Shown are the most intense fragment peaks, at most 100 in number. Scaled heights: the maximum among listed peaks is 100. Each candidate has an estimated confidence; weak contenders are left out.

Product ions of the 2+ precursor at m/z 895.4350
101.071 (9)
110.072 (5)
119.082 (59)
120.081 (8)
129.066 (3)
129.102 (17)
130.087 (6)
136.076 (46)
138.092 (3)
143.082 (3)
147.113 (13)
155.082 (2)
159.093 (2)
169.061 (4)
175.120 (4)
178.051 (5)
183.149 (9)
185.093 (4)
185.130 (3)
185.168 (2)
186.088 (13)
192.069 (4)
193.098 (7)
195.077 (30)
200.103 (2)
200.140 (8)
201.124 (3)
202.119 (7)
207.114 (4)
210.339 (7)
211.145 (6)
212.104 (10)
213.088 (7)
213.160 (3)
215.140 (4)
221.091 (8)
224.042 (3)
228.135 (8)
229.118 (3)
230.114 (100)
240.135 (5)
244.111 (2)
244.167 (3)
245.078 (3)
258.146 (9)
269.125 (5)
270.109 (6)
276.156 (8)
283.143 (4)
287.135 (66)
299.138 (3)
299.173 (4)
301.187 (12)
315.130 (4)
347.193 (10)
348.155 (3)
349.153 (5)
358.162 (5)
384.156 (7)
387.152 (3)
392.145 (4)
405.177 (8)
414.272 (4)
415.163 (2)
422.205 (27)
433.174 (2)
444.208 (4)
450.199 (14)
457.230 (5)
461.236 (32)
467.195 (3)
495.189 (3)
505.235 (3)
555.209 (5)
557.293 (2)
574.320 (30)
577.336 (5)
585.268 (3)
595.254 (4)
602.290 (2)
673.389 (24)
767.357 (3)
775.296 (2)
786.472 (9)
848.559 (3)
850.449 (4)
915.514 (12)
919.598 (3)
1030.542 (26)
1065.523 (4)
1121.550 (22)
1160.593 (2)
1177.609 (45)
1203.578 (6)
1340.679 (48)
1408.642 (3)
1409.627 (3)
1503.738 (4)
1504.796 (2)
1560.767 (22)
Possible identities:
1. TQGYYFDEIVLNAEK 99%
PTMs: none | Elemental formula: C82H120N18O27 | Theoretical neutral mass: 1788.8570 Da | Mass error: -0.9 ppm | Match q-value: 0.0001 | Measured neutral mass: 1788.855 Da | Order taken from the database: T1-Q2
Labelled peaks:
y(1)	147.113
y(2)	276.156
y(3)	347.193
y(4)	461.236
y(5)	574.320
y(6)	673.389
y(7)	786.472
y(8)	915.514
y(9)	1030.542
y(10)	1177.609
y(11)	1340.679
y(12)	1503.738
y(13)	1560.767
b(2)	230.114
b(3)	287.135
b(4)	450.199
y(1)-H2O	129.102
y(1)-NH3	130.087
y(2)-H2O	258.146
y(4)-NH3	444.208
y(5)-NH3	557.293
y(10)-NH3	1160.593
b(2)-H2O	212.104
b(2)-NH3	213.088
b(3)-H2O	269.125
b(3)-NH3	270.109
b(4)-NH3	433.174
b(5)-H2O	595.254
a(2)	202.119
a(4)	422.205
int QG	186.088
int GY-CO	193.098
int LN-CO	200.140
int IV	213.160
int GY	221.091
int LN	228.135
int DE	245.078
int LNA	299.173
int NAE	315.130
int QGY	349.153
int DEI	358.162
int GYY	384.156
int FDE	392.145
int DEIV	457.230
int YFDE	555.209
Imm-Q	101.071
Imm-F	120.081
Imm-Y	136.076

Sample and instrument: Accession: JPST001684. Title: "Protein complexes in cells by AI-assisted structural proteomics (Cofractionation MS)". The sample analysed here came from Bacillus subtilis subsp. subtilis str. 168. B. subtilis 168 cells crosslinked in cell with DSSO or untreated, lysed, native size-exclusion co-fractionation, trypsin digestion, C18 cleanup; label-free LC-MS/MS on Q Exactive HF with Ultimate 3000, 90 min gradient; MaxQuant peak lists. Experimental condition: strain: 168. The proteins were cleaved with trypsin.